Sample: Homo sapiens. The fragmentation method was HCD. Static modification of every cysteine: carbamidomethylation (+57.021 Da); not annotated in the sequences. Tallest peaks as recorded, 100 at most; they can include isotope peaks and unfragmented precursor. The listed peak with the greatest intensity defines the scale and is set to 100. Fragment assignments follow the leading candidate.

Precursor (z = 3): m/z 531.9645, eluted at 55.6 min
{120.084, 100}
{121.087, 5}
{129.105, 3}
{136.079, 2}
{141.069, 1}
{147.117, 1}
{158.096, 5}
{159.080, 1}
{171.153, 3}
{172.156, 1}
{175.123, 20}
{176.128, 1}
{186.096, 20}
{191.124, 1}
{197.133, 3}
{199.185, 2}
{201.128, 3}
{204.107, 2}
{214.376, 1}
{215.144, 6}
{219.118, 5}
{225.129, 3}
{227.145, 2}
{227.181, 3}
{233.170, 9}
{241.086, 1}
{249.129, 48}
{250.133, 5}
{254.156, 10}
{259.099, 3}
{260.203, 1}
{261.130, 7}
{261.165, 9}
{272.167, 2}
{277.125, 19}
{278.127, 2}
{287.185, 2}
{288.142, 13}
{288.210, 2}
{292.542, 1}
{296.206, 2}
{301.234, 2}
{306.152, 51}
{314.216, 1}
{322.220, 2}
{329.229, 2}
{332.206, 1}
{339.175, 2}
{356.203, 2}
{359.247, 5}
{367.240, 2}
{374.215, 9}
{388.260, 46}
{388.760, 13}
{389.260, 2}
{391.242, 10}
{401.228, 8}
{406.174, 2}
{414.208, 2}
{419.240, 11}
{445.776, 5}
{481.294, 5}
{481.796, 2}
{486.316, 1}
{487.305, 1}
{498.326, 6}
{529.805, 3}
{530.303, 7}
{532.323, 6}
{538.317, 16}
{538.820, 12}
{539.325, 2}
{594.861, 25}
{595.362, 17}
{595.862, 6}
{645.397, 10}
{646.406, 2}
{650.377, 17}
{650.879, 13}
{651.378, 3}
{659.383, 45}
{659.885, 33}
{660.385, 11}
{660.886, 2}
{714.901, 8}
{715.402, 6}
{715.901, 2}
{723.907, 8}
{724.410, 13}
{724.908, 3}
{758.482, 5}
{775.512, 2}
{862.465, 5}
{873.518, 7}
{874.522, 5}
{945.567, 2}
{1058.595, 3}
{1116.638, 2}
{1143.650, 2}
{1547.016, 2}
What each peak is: 419.24: y3, 758.48: y6, 873.52: y7, 874.52: y7 M+1
Assignment: LYQLAMDIIIMIR as its M+1 isotope (tentative); or LYQ(deam)LAMDIIIMIR (speculative)
A deamidated peptide is hard to tell from a heavier isotope of the unmodified one.
Protein: Cyclic nucleotide-binding domain-containing protein 2 (CNBD2, Q96M20)
Residues: 19-31